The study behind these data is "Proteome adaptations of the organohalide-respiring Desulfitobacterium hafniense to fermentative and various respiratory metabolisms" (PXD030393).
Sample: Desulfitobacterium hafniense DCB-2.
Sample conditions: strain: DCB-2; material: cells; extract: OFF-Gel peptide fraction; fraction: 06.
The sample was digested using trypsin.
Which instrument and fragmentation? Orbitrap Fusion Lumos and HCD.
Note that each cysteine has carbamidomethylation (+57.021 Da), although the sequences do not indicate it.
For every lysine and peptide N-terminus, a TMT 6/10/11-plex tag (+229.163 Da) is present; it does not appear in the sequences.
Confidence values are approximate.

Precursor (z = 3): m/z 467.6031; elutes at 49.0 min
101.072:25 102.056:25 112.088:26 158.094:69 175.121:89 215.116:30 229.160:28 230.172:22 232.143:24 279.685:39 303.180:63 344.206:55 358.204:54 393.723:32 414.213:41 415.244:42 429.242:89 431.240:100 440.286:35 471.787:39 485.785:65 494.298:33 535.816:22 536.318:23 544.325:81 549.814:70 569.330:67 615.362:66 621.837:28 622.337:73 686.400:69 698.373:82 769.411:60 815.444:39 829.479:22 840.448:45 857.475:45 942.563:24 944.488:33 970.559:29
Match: AREEAALQAGR (prob. 0.99)
Modifications: only the fixed ones
Observed mass: 1399.787 Da
Residues the ladder does not order: A1-R2
Ion assignments:
431.240  y4
175.121  y1
429.242  b6^2
698.373  b4-NH3
544.325  y5
549.814  b8^2
686.400  y7
158.094  y1-NH3
569.330  b3-NH3
615.362  y6
485.785  b7^2
303.180  y3
769.411  b5-NH3
358.204  b4^2
840.448  b6-NH3
857.475  b6
414.213  y4-NH3
815.444  y8
440.286  b2-NH3
944.488  y9
393.723  b5^2
215.116  y2-NH3
970.559  b7
229.160  b2^2
112.088  imm. R-NH3
101.072  imm. Q
102.056  imm. E
232.143  y2
942.563  a7
230.172  intact tag
829.479  a6